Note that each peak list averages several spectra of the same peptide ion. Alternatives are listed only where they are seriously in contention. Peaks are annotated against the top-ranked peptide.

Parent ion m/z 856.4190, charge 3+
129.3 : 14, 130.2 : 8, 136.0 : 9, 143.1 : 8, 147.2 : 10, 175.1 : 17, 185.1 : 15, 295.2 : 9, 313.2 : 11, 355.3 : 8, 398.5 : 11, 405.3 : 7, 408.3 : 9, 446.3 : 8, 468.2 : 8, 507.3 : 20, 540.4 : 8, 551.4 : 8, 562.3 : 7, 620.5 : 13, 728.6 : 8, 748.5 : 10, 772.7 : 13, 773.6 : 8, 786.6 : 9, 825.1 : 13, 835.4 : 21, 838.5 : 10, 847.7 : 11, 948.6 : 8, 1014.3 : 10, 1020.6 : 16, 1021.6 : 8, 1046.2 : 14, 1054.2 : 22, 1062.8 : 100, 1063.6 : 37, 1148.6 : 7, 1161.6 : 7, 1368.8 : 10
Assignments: 136.0 Imm-Y | 143.1 b2 | 175.1 y1 | 313.2 b4-H2O | 507.3 y5 | 748.5 y7 | 835.4 y8 | 1014.3 y18++ | 1020.6 y10 | 1021.6 y10 isotope | 1062.8 y19++ | 1148.6 y11 | 1161.6 b22++ | 1368.8 y13
Peptide: AASTLPPNHFYGYQGQSQLGGFAR, almost certain, 99%
Modified residues: none | Bond coverage: 11 of 23 | Order not fixed by the main ion series: S3-L5, P7-Y11, G12-Y13, G15-Q16, Q18-L19, G20-F22

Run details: The sample analysed here came from Zea mays. Fragment ions were generated by HCD. Expect fragment mass errors of up to 0.5 m/z.